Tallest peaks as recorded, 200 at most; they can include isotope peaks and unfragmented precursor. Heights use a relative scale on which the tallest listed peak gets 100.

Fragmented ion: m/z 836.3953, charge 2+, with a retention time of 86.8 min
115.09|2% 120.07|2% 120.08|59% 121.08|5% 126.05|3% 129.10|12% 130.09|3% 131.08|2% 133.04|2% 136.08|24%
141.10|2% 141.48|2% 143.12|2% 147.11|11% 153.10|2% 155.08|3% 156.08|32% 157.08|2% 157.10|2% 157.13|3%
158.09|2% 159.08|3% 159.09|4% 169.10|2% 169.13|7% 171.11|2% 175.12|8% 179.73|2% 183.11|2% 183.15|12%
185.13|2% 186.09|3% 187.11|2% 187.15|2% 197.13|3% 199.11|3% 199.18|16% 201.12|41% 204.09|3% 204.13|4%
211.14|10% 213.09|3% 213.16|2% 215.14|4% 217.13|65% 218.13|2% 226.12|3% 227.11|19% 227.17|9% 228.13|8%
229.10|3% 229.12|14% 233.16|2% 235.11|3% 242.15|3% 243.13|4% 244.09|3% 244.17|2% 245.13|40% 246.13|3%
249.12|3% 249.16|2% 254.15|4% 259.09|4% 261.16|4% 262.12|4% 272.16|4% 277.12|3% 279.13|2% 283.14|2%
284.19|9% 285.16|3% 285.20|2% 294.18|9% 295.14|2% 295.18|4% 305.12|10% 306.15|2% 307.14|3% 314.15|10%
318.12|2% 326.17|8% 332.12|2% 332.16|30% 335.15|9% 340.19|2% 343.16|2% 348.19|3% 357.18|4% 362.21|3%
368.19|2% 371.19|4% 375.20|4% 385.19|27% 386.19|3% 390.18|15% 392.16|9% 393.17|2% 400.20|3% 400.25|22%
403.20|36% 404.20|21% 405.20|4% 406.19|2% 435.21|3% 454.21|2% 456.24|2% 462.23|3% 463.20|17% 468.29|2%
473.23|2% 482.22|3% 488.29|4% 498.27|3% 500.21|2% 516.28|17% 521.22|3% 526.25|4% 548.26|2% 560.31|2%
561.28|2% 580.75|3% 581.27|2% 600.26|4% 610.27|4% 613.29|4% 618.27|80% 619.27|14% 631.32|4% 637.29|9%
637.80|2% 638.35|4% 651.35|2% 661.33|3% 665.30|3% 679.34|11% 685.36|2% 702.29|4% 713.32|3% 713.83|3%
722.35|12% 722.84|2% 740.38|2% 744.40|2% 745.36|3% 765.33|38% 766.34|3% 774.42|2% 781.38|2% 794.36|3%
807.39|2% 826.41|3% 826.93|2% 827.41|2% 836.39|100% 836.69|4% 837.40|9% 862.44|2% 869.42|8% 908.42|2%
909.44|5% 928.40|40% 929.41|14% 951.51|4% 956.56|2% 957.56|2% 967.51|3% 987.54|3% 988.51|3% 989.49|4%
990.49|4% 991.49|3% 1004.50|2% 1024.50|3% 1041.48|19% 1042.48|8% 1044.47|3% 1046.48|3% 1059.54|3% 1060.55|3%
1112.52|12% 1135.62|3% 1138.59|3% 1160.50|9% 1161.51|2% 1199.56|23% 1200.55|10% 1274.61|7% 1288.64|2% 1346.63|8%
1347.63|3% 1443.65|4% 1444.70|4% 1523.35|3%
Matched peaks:
120.08 → imm F
121.08 → imm F iso1
131.08 → int SA-CO
136.08 → imm Y
156.08 → y1
157.08 → y1 iso1
157.13 → int AI-CO
159.08 → int SA
183.15 → int IP-CO
185.13 → int AI
201.12 → a2
211.14 → int IP
217.13 → int PF-CO
218.13 → int PF-CO iso1
227.11 → y2
229.12 → b2
235.11 → int FS
245.13 → int PF
246.13 → int PF iso1
254.15 → int SAI-H2O
272.16 → int SAI
306.15 → int FSA
314.15 → int PFS-H2O
326.17 → b3
332.16 → int PFS
348.19 → int AIY
390.18 → y3
403.20 → int PFSA
463.20 → int PMYA
473.23 → b4
516.28 → int PFSAI
521.22 → y4
613.29 → b6-H2O
618.27 → y5
619.27 → y5 iso1
631.32 → b6
679.34 → int PFSAIY
713.32 → y12-H2O++
713.83 → y12-H2O++ iso1
722.35 → y12++
744.40 → b7
765.33 → y6
766.34 → y6 iso1
836.39 → precursor++
928.40 → y7
929.41 → y7 iso1
1041.48 → y8
1042.48 → y8 iso1
1112.52 → y9
1199.56 → y10
1346.63 → y11
1347.63 → y11 iso1
Top hit: DIPFSAIYFPMYAH
How sure: 99%
Mods: none; Calculated mass: 1670.7803 Da; Intensity explained: 61%; Backbone bonds with an ion: 12 of 13; Cleavage: one end was not made by the enzyme; Residues whose order the peaks leave open: D1-I2

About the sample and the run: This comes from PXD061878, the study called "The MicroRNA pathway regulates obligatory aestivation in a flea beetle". The sample analysed here came from Psylliodes chrysocephalus. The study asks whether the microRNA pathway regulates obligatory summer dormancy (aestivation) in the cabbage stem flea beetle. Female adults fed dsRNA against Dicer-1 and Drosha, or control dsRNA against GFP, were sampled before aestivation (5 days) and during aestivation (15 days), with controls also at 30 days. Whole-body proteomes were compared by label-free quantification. Recorded for this sample: material: whole body, adult females (pool of 4). Digested with trypsin. The fragmentation method was HCD, and the measurements were made on Q Exactive.